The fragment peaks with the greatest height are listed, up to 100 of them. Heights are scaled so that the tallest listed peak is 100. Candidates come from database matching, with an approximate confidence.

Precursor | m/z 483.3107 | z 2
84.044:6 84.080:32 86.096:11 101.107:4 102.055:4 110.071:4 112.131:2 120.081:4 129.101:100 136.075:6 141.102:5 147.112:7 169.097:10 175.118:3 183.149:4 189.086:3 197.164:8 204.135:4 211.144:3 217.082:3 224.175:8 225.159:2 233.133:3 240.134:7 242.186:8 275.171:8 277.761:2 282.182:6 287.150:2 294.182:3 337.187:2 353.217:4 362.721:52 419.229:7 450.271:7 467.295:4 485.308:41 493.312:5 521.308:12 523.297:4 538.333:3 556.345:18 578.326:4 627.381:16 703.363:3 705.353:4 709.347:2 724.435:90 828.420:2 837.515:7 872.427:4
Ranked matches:
1. KLPAAPLAGK 0.99
Molecular formula: C45H80N12O11 | Bonds covered: 8 of 9 | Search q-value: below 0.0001 | From protein: 60S ribosomal protein L7a (RPL7A, A0A125YW75) | Residues: 20-29 | Residues whose order the peaks leave open: P6-L7
Peak annotations: {"y1-H2O": 129.101, "y8": 724.435, "y8++": 362.721, "y5": 485.308, "imm K-NH3": 84.080, "y6": 556.345, "y7": 627.381, "int PAAPLA": 521.308, "imm L/I": 86.096, "int PA": 169.097, "y3": 275.171, "b2": 242.186, "b2-H2O": 224.175, "int PAA": 240.134, "y1": 147.112, "int PAAPL": 450.271, "y9": 837.515, "int LPA": 282.182, "int PA-CO": 141.102, "int LPAA": 353.217, "int LP-CO": 183.149, "y2": 204.135, "a1": 101.107, "int LP": 211.144, "b2-NH3": 225.159, "int PAAP": 337.187}

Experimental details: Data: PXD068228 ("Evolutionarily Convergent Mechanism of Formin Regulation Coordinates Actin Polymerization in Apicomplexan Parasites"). The sample was taken from Toxoplasma gondii ME49. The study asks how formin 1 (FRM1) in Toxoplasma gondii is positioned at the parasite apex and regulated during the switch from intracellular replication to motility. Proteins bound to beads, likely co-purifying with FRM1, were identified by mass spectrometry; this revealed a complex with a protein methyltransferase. Experimental condition: strain: ME49; extract: in-gel tryptic digest. The digest was prepared with trypsin. The data come from Orbitrap Eclipse.